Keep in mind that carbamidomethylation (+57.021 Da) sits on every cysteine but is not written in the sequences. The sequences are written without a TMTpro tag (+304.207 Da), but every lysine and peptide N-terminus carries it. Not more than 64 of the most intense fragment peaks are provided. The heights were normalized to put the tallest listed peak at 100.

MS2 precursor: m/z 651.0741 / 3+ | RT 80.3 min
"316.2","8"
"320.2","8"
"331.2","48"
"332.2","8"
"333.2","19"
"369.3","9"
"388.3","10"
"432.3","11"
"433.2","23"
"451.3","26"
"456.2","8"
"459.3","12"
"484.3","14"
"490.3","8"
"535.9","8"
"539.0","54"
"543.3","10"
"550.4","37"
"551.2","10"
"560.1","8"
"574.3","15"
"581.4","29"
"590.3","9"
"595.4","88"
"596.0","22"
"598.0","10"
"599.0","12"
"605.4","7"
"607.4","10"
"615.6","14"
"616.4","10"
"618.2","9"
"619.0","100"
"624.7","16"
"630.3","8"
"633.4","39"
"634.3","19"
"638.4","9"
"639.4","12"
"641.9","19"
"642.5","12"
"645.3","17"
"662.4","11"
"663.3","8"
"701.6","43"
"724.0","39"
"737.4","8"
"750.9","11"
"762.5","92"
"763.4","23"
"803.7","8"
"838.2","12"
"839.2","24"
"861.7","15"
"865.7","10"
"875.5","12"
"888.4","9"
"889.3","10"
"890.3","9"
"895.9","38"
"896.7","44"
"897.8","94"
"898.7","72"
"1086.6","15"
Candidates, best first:
1. KQPNLPDVK (prob. 98%)
Modifications: only the fixed ones | Theoretical neutral mass: 1950.2084 Da | Intensity explained: 35% | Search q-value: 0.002 | Neutral mass: 1950.200 Da | Order not fixed by the main ion series: P3-N4
Peak annotations:
y3++: 333.2
b1++: 369.3
y1-H2O or b2++: 433.2
y1: 451.3
b4++: 539.0
y2: 550.4
y2 13C: 551.2
b5++: 595.4
parent-H2O+++: 645.3
b7++: 701.6
b1: 737.4
b8++: 750.9
y4: 762.5
y4 13C: 763.4
b2: 865.7
y5: 875.5
y7: 1086.6

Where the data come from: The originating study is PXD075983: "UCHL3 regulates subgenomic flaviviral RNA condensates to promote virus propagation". organism=Homo sapiens. Conditions of this sample: strain: HEK293; material: streptavidin pulldown of cell lysate; extract: biotinylated proteins (BASU proximity labelling, streptavidin enrichment); mixed conditions: ZIKV sfRNA-BoxB or control RNA motif, Zika virus or mock infection. Protein digestion was performed with trypsin. The fragmentation method was CID, and the measurements were made on Q Exactive HF. Low-resolution MS/MS; allow 0.5 m/z on fragment masses.